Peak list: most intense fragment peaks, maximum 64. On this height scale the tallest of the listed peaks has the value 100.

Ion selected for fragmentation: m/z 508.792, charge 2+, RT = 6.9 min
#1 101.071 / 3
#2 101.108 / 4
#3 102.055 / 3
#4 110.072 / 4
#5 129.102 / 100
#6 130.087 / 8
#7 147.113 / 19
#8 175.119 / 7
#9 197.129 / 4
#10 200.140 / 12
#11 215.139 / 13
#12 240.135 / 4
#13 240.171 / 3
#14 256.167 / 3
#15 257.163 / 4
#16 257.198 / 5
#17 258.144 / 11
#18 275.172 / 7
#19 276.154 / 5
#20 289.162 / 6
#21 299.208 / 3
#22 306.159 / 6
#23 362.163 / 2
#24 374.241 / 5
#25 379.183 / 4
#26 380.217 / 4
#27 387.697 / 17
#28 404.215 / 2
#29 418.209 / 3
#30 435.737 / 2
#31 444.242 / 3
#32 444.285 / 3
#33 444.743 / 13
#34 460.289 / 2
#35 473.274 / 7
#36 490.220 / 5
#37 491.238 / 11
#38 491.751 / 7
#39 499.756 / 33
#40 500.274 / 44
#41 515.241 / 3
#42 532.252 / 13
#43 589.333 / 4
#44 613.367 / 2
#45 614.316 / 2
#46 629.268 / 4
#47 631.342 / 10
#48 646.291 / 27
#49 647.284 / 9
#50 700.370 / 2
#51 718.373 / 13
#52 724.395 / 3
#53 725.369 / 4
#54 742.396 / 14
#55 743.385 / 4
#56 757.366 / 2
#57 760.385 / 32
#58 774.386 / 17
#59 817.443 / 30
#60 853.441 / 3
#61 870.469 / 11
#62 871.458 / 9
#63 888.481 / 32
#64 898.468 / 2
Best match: KKEVQEQK (99%)
Modifications: none; Intensity explained: 51%; Bonds covered: 6 of 7; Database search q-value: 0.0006; From protein: Large ribosomal subunit protein eL19 (rpl19e, Q6LXD5); Taxon: Methanococcus maripaludis; Precursor neutral mass: 1015.569 Da
Peak annotations: 129.102 -> y1-H2O+; 500.274 -> parent-NH3++; 888.481 -> y7+; 760.385 -> y6+; 147.113 -> y1+; 444.743 -> y7++; 258.144 -> y2-NH3+; 870.469 -> b7+; 631.342 -> y5+; 871.458 -> y7-NH3+; 130.087 -> y1-NH3+; 275.172 -> y2+; 257.198 -> b2+; 257.163 -> y2-H2O+; 101.108 -> a1+; 515.241 -> y4-NH3+; 853.441 -> b7-NH3+; 240.171 -> b2-NH3+; 724.395 -> b6-H2O+; 102.055 -> imm E; 101.071 -> imm Q; 404.215 -> y3+; 435.737 -> b7++; 613.367 -> b5+; 614.316 -> y5-NH3+

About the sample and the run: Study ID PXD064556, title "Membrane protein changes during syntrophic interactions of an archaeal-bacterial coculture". The study's record names Nitratidesulfovibrio vulgaris str. Hildenborough and Methanococcus maripaludis S2. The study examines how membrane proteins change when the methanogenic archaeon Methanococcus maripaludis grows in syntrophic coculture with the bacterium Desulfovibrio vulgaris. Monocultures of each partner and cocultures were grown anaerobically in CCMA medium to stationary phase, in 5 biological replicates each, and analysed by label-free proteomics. Stationary-phase cells pelleted, washed, sonicated in Tris; 100 µg protein reduced, alkylated and trypsin-digested by protein aggregation capture; peptides analysed by EASY nanoLC1000 with Orbitrap Exploris 480 MS/MS, label-free. Experimental condition: treatment: monoculture; material: whole cells; medium: CCMA medium, anaerobic, 37 °C; time: stationary phase. Protein cleavage by trypsin. Recorded with HCD fragmentation (instrument: Orbitrap Exploris 480).